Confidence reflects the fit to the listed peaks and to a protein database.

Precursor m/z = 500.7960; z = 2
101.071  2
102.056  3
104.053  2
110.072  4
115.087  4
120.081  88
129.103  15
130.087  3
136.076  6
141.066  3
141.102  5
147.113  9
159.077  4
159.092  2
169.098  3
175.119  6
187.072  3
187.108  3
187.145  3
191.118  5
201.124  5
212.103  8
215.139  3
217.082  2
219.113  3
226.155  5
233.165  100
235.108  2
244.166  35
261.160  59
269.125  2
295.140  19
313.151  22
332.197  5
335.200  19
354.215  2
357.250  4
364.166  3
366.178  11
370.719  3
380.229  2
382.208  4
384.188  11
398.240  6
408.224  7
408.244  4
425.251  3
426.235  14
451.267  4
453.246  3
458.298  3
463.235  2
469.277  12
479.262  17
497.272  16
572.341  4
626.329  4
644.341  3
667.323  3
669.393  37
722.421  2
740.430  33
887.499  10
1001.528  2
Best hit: LFAPNTIPK, probability 99%
Mods: none
Monoisotopic mass: 999.5753 Da
Error: +2.1 ppm
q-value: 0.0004
Order not shown by the fragments: none
Peak assignments:
ion	m/z
F immonium	120.08
y(1)-H2O	129.10
y(1)-NH3	130.09
int AP-CO	141.10
y(1)	147.11
int AP	169.10
int TI-CO	187.15
int FA-CO	191.12
int PN	212.10
int TI	215.14
int FA	219.11
y(2)-H2O	226.16
a(2)	233.17
y(2)	244.17
b(2)	261.16
int PNT-H2O	295.14
int PNT	313.15
b(3)	332.20
y(6)++	335.20
y(3)	357.25
y(7)++	370.72
int APNT	384.19
int PNTI	426.24
y(4)	458.30
y(5)	572.34
b(6)-H2O	626.33
b(6)	644.34
y(6)	669.39
y(7)-H2O	722.42
y(7)	740.43
y(8)	887.50

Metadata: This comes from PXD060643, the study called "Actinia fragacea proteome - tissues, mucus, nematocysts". Taxonomy: Actinia fragacea. The sample: extract: SDT buffer protein extract, trypsin digest. Proteolysis: trypsin. Measured on Q Exactive HF (HCD).